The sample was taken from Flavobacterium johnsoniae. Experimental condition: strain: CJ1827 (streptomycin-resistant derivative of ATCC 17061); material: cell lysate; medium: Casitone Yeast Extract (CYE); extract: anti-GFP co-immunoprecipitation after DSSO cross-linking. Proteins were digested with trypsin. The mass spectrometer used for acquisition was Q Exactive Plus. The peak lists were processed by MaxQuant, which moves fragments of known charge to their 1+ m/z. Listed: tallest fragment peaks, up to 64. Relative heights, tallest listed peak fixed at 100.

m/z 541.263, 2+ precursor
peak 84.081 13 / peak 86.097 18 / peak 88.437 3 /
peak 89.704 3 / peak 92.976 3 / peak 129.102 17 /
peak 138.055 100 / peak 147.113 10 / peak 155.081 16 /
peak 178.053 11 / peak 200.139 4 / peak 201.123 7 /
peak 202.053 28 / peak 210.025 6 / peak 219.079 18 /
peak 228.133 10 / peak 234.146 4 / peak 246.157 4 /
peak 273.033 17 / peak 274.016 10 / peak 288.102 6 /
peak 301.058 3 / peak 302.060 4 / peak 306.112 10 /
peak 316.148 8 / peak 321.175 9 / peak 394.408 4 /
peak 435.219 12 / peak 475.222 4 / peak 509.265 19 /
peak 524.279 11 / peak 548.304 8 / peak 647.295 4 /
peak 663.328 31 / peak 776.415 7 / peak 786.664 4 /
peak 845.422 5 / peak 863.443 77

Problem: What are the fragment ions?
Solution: 147.113 y1, 234.146 y2, 321.175 y3, 435.219 y4, 548.304 y5, 663.328 y6, 776.415 y7, 863.443 y8, 219.079 b2, 306.112 b3, 129.102 y1-H2O, 845.422 y8-H2O, 155.081 b2-CH4SO, 288.102 b3-H2O, 509.265 precursor-CH4SO(2+), 200.139 internal-IN-CO, 201.123 internal-SI, 228.133 internal-IN, 316.148 internal-SID, 84.081 K-NH3 immonium, 86.097 L/I immonium

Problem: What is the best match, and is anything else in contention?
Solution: AM[+15.9949]SIDINSSK
Reliability: very strong, 99%

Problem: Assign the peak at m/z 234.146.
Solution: For m/z 234.146, the assignment is y2: the last 2 residues (SK), charge 1+.

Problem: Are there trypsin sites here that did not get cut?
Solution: The peptide contains none.